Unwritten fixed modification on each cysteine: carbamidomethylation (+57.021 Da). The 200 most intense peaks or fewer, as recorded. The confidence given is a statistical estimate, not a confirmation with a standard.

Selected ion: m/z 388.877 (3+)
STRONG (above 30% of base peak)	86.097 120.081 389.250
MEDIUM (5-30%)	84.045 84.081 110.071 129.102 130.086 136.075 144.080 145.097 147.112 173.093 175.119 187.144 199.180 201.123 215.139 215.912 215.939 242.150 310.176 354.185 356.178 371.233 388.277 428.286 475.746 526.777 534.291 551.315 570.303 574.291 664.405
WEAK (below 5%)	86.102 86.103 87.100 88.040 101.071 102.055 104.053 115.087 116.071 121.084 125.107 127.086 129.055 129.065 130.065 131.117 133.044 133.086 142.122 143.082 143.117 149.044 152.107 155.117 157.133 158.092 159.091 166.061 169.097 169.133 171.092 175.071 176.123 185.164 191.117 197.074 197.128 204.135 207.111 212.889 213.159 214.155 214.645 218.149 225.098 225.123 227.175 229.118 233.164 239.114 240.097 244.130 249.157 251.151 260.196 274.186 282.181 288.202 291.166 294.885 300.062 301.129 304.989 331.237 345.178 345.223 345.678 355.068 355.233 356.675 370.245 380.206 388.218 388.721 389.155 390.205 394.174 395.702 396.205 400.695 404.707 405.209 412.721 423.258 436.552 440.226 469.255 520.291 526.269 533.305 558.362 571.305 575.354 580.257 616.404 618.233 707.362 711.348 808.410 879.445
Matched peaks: 175.119 [y1 +R]; 469.255 [y3 +FF]; 570.303 [y4 +T]; 707.362 [y5 +H]; 354.185 [y5^2]; 808.410 [y6 +T]; 404.707 [y6^2]; 879.445 [y7 +A]; 440.226 [y7^2]; 475.746 [y8^2 +A]; 526.269 [y9^2 +T]; 215.139 [b2 +LT]; 158.092 [y1-NH3]; 345.178 [y5-H2O^2]; 395.702 [y6-H2O^2]; 197.128 [b2-H2O]; 187.144 [a2]; 115.087 [int AA-CO]; 143.082 [int AA]; 145.097 [int TA-CO]; 173.093 [int TA]; 239.114 [int TH]; 244.130 [int TAA]; 86.097 [imm. L/I]; 110.071 [imm. H]; 120.081 [imm. F]; 87.100 [imm. L/I iso1]; 121.084 [imm. F iso1]; 176.123 [y1 iso1]; 345.678 [y5-H2O^2 iso1]; 396.205 [y6-H2O^2 iso1]; 405.209 [y6^2 iso1]; 571.305 [y4 iso1]
Proposed sequence: LTAATHTFFR (very high, 99%)
Calculated monoisotopic mass: 1163.6087 Da
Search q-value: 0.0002

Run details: The digest was prepared with trypsin. MS/MS on Q Exactive HF-X, fragmentation by HCD.